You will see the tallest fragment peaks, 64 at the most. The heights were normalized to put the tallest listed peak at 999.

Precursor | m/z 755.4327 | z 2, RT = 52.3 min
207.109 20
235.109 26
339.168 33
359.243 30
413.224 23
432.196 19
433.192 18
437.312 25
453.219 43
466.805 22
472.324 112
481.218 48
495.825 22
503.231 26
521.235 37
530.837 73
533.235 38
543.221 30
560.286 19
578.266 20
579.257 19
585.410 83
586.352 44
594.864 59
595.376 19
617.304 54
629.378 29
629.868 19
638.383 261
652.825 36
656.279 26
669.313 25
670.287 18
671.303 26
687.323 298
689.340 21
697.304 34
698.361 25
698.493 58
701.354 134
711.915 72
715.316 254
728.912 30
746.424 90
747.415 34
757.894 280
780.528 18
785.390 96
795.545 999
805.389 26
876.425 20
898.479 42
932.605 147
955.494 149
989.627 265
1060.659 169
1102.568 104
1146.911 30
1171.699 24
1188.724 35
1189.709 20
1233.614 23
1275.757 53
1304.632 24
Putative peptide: SFSQAGHPLLLIAR
Confidence: 0.50
Lower-ranked matches: SFSQAGHPLLLLAR [0.50]
Neutral mass: 1508.851 Da
Peak annotations under the best match: y(7) at 795.545, a(7) at 687.323, y(9) at 989.627, y(12)²⁺ at 638.383, b(7) at 715.316, y(10) at 1060.659, y(8) at 932.605, y(4) at 472.324, p-H2O²⁺ at 746.424, y(5) at 585.410, y(10)²⁺ at 530.837, y(13)²⁺ at 711.915, y(11)²⁺ at 594.864, y(6) at 698.493, y(12) at 1275.757, y(11)-NH3²⁺ at 586.352, b(5) at 521.235, y(11) at 1188.724, b(7)-H2O at 697.304, y(3) at 359.243, y(12)-H2O²⁺ at 629.378, b(2) at 235.109, b(5)-H2O at 503.231, PLLL internal at 437.312, y(11)-NH3 at 1171.699, y(8)²⁺ at 466.805, y(12)-NH3²⁺ at 629.868

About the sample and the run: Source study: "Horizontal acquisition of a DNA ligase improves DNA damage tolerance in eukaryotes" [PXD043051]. The sample was taken from Adineta vaga. Sample conditions: material: whole animal soluble protein extract. The digesting enzyme was trypsin. The peptides were measured on timsTOF Pro.